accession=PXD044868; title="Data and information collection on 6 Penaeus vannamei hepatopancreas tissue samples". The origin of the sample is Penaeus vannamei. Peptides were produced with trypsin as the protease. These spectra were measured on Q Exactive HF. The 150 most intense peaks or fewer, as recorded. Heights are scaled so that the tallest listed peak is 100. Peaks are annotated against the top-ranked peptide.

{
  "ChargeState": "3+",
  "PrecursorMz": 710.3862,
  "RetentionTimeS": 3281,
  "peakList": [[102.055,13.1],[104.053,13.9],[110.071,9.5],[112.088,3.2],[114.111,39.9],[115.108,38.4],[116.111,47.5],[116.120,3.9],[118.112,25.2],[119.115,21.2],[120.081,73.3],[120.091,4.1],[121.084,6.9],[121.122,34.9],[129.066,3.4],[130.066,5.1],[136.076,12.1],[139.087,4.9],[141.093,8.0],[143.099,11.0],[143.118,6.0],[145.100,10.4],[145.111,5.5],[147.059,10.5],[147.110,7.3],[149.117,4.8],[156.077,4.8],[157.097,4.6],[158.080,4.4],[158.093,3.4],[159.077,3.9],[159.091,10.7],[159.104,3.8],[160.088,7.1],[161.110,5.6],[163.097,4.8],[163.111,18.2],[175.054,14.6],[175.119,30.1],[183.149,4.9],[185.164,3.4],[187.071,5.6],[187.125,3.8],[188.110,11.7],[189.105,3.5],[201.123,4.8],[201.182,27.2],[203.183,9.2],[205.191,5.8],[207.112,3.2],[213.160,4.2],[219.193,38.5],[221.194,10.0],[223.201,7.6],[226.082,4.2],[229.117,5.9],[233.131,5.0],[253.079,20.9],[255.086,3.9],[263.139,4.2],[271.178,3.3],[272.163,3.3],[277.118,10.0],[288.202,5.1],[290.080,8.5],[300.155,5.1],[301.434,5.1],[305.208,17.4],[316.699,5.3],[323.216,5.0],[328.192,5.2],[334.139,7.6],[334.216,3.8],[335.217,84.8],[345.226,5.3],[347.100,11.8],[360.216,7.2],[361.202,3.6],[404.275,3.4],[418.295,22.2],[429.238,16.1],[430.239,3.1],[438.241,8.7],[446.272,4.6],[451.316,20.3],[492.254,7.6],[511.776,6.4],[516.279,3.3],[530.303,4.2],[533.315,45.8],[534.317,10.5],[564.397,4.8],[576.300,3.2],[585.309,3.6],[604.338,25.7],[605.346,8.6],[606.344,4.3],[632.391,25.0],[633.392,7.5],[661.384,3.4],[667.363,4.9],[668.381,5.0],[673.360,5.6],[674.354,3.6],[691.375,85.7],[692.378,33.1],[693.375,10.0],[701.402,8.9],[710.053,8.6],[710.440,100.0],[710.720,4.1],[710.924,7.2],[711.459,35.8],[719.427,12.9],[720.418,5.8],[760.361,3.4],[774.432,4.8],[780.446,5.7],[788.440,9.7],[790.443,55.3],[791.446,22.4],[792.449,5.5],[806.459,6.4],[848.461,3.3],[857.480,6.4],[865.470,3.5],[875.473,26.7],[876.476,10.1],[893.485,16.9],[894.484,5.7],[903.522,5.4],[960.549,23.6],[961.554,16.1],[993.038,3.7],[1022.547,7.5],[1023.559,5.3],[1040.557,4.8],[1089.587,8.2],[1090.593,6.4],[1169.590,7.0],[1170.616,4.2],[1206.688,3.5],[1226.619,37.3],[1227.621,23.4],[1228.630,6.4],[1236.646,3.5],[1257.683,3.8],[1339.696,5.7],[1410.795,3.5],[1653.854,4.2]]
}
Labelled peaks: 175.119 y1; 288.202 y2; 345.226 y3; 446.272 y4; 604.338 y6; 691.375 y7; 790.443 y8; 903.522 y9; 960.549 y10; 1089.587 y11; 1236.646 y12; 418.295 b1; 533.315 b2; 632.391 b3; 719.427 b4; 806.459 b5; 893.485 b6; 1040.557 b7; 1169.590 b8; 1226.619 b9; 1339.696 b10; 158.093 y1-NH3; 271.178 y2-NH3; 328.192 y3-NH3; 429.238 y4-NH3; 516.279 y5-NH3; 673.360 y7-H2O; 674.354 y7-NH3; 701.402 b4-H2O; 788.440 b5-H2O; 875.473 b6-H2O; 1022.547 b7-H2O; 159.077 int. SA; 185.164 int. LV-CO; 187.071 int. EG; 213.160 int. LV; 277.118 int. FE; 300.155 int. EGL; 334.139 int. FEG; 102.055 imm(E); 112.088 imm(R-NH3); 114.111 tag reporter; 115.108 tag reporter; 116.111 tag reporter; 116.120 tag reporter; 118.112 tag reporter; 119.115 tag reporter; 121.122 tag reporter; 430.239 y4-NH3 13C; 534.317 b2 13C; 605.346 y6 13C; 633.392 b3 13C; 692.378 y7 13C; 693.375 y7 13C2; 791.446 y8 13C; 792.449 y8 13C2; 876.476 b6-H2O 13C; 894.484 b6 13C; 961.554 y10 13C; 1023.559 b7-H2O 13C; 1090.593 y11 13C; 1227.621 b9 13C; 1228.630 b9 13C2
Candidates, best first:
  [+304.2054]-LDVSSSFEGLVSASTGIR 99%
Modifications: an iTRAQ 8-plex tag on the N-terminus | Elemental formula: C85[13C]7H153N24[15N]O32 | Share of listed intensity explained: 52% | Backbone bonds with an ion: 16 of 17 | Source protein: Vitellogenin domain-containing protein (C7M84_007465, A0A423TC99) | Residues: 1478-1495 | Species: Penaeus vannamei | Measured neutral mass: 2128.137 Da | Residues the ladder does not order: A13-S14